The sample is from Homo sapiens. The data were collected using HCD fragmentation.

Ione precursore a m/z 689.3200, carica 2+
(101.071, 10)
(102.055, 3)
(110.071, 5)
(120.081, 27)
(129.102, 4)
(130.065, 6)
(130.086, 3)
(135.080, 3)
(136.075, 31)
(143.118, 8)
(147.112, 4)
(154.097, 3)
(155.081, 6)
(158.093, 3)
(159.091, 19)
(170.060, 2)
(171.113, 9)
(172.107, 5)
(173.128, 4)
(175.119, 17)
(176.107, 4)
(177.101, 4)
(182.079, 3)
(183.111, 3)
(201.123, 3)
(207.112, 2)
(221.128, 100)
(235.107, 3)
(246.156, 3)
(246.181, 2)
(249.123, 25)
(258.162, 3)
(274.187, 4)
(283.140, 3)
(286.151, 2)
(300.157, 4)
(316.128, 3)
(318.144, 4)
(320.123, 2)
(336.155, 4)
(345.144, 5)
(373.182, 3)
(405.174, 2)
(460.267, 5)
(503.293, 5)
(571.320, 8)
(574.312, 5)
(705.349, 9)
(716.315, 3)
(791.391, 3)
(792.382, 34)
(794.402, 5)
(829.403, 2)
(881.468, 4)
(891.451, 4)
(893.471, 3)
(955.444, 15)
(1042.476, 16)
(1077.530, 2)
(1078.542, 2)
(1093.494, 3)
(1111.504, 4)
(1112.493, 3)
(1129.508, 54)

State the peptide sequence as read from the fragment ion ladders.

The precursor's neutral mass is 1376.625 Da, given m/z 689.3200 and charge 2+.

For the y series, read from the C-terminus and start from water plus a proton (19.018):
y1 175.119: +156.101 = R
y2 274.187: +99.068 = V
y3 460.267: +186.080 = W
y4 574.312: +114.045 = N
y5 705.349: +131.037 = M
y6 792.382: +87.033 = S
y7 955.444: +163.062 = Y
y8 1042.476: +87.032 = S
y9 1129.508: +87.032 = S
Subtracting the last y ion from MH+: 248.12 = possibly F + T (order not shown)

b series | from N-terminus | start H+ (1.007):
b2 249.123: +248.116 = possibly F + T (order not shown)
b3 336.155: +87.032 = S

The steps fix [gap 248.116]SSYSMNWVR, where a mass stands for residues that they leave open.

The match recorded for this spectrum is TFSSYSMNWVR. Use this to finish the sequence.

TF weighs 248.116, for the gap of 248.116.
Calculated mass 1376.618 Da; observed 1376.625 Da.

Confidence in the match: 99%
Matched peaks:
immonium F	120.081
immonium Y	136.075
y1-NH3	158.093
immonium W	159.091
y1	175.119
int FS-CO	207.112
a2	221.128
int FS	235.107
b2	249.123
y2	274.187
b3-H2O	318.144
b3	336.155
b4-H2O	405.174
y3	460.267
y4	574.312
y5	705.349
y6	792.382
y7	955.444
y8	1042.476
y9-H2O	1111.504
y9	1129.508